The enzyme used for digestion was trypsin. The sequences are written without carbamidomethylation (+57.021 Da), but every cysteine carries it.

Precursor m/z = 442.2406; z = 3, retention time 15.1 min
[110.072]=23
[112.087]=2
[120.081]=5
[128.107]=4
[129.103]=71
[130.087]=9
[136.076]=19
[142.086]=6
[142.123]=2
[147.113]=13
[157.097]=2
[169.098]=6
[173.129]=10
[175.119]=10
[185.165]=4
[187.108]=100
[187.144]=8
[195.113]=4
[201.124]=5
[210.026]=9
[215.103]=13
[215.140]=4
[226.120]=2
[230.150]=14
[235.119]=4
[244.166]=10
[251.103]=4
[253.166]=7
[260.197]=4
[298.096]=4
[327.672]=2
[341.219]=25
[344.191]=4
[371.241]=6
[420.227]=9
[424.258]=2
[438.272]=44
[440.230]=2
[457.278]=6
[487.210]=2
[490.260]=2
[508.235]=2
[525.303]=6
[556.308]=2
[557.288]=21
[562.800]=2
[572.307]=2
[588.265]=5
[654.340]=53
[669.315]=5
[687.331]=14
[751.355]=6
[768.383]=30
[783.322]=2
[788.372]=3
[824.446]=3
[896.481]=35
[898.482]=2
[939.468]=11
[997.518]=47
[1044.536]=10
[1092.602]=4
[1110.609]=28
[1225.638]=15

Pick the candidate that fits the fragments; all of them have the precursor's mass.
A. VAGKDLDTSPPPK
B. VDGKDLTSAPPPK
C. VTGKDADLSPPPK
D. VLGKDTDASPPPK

Result: C, VTGKDADLSPPPK. Series b and y, matched ions: 6 for A, 7 for B, 12 for C and 6 for D.

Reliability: 99%
Assignments: y1-H2O+ (129.10), y4+ (438.27), y3+ (341.22), y12+ (1225.64), b7+ (687.33), a3+ (230.15), y1+ (147.11), y9+ (939.47), y2+ (244.17), a2+ (173.13), y1-NH3+ (130.09), y5+ (525.30), b2+ (201.12), b7-H2O+ (669.32), y8+ (824.45), y11++ (562.80), b6+ (572.31)